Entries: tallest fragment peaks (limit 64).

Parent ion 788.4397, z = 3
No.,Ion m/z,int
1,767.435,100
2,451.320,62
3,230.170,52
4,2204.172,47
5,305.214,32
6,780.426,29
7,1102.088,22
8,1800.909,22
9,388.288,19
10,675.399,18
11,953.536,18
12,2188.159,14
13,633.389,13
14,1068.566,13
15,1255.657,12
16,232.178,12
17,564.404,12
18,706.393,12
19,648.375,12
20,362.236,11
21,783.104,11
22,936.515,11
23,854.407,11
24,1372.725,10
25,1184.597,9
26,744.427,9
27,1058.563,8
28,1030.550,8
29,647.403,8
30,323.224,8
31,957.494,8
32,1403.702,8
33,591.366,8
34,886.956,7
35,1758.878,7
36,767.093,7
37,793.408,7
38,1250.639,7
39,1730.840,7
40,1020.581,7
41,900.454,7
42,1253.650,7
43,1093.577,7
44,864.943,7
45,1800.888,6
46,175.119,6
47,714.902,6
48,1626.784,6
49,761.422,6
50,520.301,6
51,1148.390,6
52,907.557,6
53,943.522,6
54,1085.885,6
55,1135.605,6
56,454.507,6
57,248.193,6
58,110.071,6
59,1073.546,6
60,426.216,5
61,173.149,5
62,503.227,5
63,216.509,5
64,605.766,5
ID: [TMTpro]-GGTLK[TMTpro]DDDW[Dioxidation]GNIK[TMTpro], 0.85
Mass error: +0.9 ppm; Explained intensity: 23%; Bonds covered: 7 of 12; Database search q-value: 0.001; Protein match: Ubiquitin carboxyl-terminal hydrolase 14 (Usp14, Q9JMA1); Protein positions: 50-62; Organism: Mus musculus; Precursor neutral mass: 2362.297 Da; Order taken from the database: G2-T3, K5-D7, W9-N11
Fragment ions:
- 305.214: whole tag
- 362.236: b1
- 451.320: y1
- 520.301: b3
- 564.404: y2
- 633.389: b4
- 648.375: b7++
- 900.454: b11++
- 936.515: y5-NH3
- 953.536: y5
- 1068.566: y6

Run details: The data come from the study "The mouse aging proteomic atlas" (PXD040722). The sample originates from Mus musculus. Sample conditions: strain: C57BL/6J; genotype: wild type; mixed in run: ages 6, 15, 24 and 30 months. The protease used was trypsin. The mass spectrometer was Orbitrap Fusion Lumos.